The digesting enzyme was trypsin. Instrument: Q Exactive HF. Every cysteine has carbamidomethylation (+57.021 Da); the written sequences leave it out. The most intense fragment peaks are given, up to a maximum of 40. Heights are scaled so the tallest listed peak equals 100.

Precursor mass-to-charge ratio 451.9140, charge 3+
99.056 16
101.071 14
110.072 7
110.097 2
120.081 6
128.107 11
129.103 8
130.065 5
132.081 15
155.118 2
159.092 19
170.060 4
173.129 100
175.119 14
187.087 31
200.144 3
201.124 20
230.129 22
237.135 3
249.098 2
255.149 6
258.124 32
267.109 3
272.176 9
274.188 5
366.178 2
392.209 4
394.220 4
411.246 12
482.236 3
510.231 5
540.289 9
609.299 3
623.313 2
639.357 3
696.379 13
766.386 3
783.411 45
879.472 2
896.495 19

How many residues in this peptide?
It contains 12 residues.

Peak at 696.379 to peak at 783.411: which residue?
The distance between the peaks is 87.032, which fits the residue mass of serine (S), 87.032.

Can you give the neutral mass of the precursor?
Neutral mass = 3 × (m/z − 1.00728) = 1352.720 Da.

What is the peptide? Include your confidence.
TVAWISGVEHVR (prob. 0.99)

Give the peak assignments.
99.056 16 ?
101.071 14 ?
110.072 7 immonium H
110.097 2 ?
120.081 6 ?
128.107 11 ?
129.103 8 ?
130.065 5 ?
132.081 15 ?
155.118 2 ?
159.092 19 immonium W
170.060 4 ?
173.129 100 a2
175.119 14 y1
187.087 31 ?
200.144 3 ?
201.124 20 b2
230.129 22 int. AW-CO
237.135 3 int. HV
249.098 2 int. EH-H2O
255.149 6 ?
258.124 32 int. AW
267.109 3 int. EH
272.176 9 ?
274.188 5 y2
366.178 2 int. VEH
392.209 4 y7^2
394.220 4 y3-NH3
411.246 12 y3
482.236 3 ?
510.231 5 ?
540.289 9 y4
609.299 3 ?
623.313 2 ?
639.357 3 y5
696.379 13 y6
766.386 3 y7-NH3
783.411 45 y7
879.472 2 y8-NH3
896.495 19 y8

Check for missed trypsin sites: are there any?
No.

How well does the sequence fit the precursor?
Calculated m/z: 451.9140; error: +0.1 ppm.

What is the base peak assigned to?
The ion at m/z 173.129 is a2, corresponding to the first 2 residues (TV), charge 1+, minus CO.

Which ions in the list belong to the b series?
b2.